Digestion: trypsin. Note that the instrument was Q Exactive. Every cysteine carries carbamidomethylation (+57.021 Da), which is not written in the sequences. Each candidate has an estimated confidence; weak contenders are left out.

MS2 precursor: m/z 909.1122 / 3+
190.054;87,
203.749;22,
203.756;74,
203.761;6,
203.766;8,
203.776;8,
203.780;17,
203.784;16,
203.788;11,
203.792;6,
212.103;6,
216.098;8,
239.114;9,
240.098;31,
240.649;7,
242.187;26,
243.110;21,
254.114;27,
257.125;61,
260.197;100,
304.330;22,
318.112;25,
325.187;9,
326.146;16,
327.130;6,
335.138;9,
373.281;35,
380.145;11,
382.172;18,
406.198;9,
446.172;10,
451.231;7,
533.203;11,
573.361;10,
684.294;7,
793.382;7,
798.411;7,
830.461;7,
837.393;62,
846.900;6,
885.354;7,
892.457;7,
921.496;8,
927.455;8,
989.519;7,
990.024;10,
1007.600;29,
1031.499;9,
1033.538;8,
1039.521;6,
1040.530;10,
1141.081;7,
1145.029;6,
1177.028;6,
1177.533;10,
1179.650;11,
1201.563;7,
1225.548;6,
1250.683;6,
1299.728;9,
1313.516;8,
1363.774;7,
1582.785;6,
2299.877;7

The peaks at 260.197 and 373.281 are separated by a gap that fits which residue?
Gap: 113.084 | Match: leucine or isoleucine (L/I) | Residue mass: 113.084

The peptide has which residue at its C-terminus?
Lysine, K.

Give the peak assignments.
260.197: y2
373.281: y3
573.361: y5
830.461: y7
1299.728: y11
989.519: y17^2
190.054: b1
318.112: b2
446.172: b3
533.203: b4
885.354: b7
1313.516: b11
1177.028: b20^2
242.187: y2-H2O
254.114: b2-CH4SO
382.172: b3-CH4SO
684.294: b6-CH4SO
990.024: y17^2 13C
1177.533: b20^2 13C

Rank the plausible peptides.
[+42.0106]-M[+15.9949]QQSQSHGQNEIEALRQEAEILK
Estimated probability: 0.99

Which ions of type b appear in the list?
b1, b2, b3, b4, b7, b11 and b20.

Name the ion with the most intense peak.
Ion y2 is the peak at m/z 260.197: the last 2 residues (LK), charge 1+.

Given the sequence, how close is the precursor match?
Using the theoretical m/z of 909.1118, one obtains an error of +0.4 ppm.

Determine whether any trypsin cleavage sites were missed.
The enzyme failed to cut after R16, giving a count of 1.